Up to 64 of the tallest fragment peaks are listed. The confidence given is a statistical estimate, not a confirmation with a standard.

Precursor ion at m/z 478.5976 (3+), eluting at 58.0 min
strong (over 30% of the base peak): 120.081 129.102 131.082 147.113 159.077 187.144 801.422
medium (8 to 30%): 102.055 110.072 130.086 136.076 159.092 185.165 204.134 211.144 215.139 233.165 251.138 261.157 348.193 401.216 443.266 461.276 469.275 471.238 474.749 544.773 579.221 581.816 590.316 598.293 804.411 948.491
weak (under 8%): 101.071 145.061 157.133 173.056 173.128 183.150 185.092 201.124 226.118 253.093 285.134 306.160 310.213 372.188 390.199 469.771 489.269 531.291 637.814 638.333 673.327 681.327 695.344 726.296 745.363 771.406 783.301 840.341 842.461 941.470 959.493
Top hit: SAITIFPQRTDGK
Assignment confidence: 99%
PTMs: none
Elemental formula: C63H104N18O20
Precursor error: +2.5 ppm
Explained intensity: 56%
Backbone bonds with an ion: 7 of 12
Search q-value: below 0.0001
Precursor neutral mass: 1432.771 Da
Order not fixed by the main ion series: S1-A2, P7-D11
Assigned peaks: 147.113 -> y1, 204.134 -> y2, 801.422 -> y7, 401.216 -> y7++, 948.491 -> y8, 474.749 -> y8++, 531.291 -> y9++, 581.816 -> y10++, 159.077 -> b2, 129.102 -> y1-H2O, 130.086 -> y1-NH3, 131.082 -> a2, 145.061 -> DG-CO internal, 173.056 -> DG internal, 187.144 -> IT-CO internal, 215.139 -> IT internal, 226.118 -> PQ internal, 598.293 -> PQRTD internal, 101.071 -> immonium Q, 120.081 -> immonium F
Looks chimeric with: SAWFHDVTVENK, charge 3, m/z 478.23; its peaks: 261.157 -> y2, 390.199 -> y3, 489.269 -> y4, 590.316 -> y5, 804.411 -> y7, 941.470 -> y8

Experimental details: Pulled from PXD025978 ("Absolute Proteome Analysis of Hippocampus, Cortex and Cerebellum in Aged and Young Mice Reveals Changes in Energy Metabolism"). The material is from Mus musculus. Proteolysis: trypsin. Measured on Q Exactive HF (HCD).